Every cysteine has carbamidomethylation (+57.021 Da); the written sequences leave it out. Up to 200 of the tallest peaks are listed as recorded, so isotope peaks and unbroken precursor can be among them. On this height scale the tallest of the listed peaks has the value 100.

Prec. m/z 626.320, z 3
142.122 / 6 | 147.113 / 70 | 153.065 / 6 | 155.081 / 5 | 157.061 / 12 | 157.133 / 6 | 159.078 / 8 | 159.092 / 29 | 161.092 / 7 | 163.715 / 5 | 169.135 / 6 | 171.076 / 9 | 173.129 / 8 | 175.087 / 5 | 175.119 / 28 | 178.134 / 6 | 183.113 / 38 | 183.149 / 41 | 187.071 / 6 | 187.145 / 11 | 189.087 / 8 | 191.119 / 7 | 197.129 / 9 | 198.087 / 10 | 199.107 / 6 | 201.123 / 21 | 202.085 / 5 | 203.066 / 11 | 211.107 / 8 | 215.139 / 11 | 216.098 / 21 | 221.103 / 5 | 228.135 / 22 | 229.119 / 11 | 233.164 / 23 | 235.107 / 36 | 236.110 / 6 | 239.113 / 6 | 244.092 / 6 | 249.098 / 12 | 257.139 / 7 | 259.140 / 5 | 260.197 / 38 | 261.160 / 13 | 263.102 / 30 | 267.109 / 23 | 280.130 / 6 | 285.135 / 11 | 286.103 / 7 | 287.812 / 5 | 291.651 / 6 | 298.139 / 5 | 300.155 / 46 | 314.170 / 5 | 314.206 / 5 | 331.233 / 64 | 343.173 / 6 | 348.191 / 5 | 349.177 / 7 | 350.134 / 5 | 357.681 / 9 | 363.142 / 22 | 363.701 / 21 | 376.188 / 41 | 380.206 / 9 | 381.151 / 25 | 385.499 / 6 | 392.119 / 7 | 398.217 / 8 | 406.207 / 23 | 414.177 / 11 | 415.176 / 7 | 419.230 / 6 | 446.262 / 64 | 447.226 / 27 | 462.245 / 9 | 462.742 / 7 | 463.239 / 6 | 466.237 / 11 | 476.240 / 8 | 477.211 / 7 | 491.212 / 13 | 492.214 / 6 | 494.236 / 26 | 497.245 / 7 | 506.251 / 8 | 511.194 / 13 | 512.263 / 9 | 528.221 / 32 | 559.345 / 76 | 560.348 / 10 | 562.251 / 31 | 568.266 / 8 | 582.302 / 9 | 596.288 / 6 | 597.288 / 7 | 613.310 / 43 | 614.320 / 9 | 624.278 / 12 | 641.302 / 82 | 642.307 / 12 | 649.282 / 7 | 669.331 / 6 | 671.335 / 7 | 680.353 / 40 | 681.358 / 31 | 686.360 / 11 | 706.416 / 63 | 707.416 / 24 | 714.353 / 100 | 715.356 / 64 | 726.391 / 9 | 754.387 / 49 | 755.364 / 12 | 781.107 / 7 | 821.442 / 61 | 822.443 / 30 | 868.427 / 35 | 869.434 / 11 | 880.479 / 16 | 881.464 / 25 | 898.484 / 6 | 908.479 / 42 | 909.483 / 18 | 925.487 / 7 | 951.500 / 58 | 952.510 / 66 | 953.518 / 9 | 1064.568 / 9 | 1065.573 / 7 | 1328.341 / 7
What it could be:
1) LNEHFLNTSDFLDAIK 99%
Mods: none
Molecular formula: C85H129N21O27
Intensity explained: 47%
Bond coverage: 13 of 15
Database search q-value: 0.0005
Species: Equus caballus
Order not shown by the fragments: L1-N2, E3-H4
Fragment assignments: y(1)+ 147.113, b(2)-NH3+ 211.107, b(2)+ 228.135, b(4)-NH3++ 239.113, y(2)+ 260.197, internal LDA 300.155, y(3)-NH3+ 314.206, y(3)+ 331.233, internal SDF 350.134, internal NEH-H2O 363.142, internal DFL 376.188, internal NEH 381.151, internal HFL 398.217, internal EHF 414.177, y(4)+ 446.262, internal FLDA 447.226, a(4)+ 466.237, b(8)-H2O++ 476.240, b(4)-NH3+ 477.211, internal DFLD 491.212, internal DFLD isotope 492.214, b(4)+ 494.236, internal HFLN 512.263, internal NEHF 528.221, y(5)+ 559.345, y(5)+ isotope 560.348, a(5)+ 613.310, b(5)-NH3+ 624.278, b(5)+ 641.302, b(5)+ isotope 642.307, y(6)+ 706.416, y(6)+ isotope 707.416, a(6)+ 726.391, b(6)+ 754.387, y(7)+ 821.442, y(7)+ isotope 822.443, b(7)+ 868.427, b(7)+ isotope 869.434, y(8)+ 908.479, y(8)+ isotope 909.483

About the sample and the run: Material from Equus caballus was analysed. Digestion: trypsin. Fragmented using HCD.